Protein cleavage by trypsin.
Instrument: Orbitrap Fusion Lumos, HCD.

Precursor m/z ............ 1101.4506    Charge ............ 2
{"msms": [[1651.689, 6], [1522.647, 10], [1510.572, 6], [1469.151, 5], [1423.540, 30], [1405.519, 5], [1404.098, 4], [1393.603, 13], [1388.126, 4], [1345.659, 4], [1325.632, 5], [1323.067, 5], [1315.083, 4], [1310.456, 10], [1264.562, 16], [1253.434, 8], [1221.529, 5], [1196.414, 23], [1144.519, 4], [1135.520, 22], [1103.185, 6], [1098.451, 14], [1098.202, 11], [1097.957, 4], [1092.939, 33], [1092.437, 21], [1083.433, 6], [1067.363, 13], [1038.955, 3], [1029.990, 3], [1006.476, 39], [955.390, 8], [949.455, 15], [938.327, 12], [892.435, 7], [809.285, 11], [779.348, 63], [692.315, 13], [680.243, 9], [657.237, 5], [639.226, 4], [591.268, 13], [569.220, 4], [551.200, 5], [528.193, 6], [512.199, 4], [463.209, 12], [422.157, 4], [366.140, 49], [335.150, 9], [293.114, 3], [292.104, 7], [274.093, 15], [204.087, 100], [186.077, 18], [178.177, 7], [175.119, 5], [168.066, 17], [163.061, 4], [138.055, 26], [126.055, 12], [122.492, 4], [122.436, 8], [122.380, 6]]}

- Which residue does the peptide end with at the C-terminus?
  Arginine [R].

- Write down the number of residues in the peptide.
  Length: 18 residues.

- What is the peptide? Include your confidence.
  YEEEEEEEEGGISTQQC[Carbamidomethyl]R, 99%

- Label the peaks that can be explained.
  175.119,y1
293.114,b2
335.150,y2
422.157,b3
463.209,y3
551.200,b4
591.268,y4
680.243,b5
692.315,y5
779.348,y6
809.285,b6
892.435,y7
938.327,b7
949.455,y8
955.390,y16++
1006.476,y9
1067.363,b8
1092.437,parent-H2O++
1092.939,parent-NH3++
1135.520,y10
1196.414,b9
1253.434,b10
1264.562,y11
1310.456,b11
1393.603,y12
1405.519,b12-H2O
1423.540,b12
1510.572,b13
1522.647,y13
1651.689,y14

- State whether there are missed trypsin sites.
  No missed cleavages.

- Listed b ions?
  b2, b3, b4, b5, b6, b7, b8, b9, b10, b11, b12 and b13.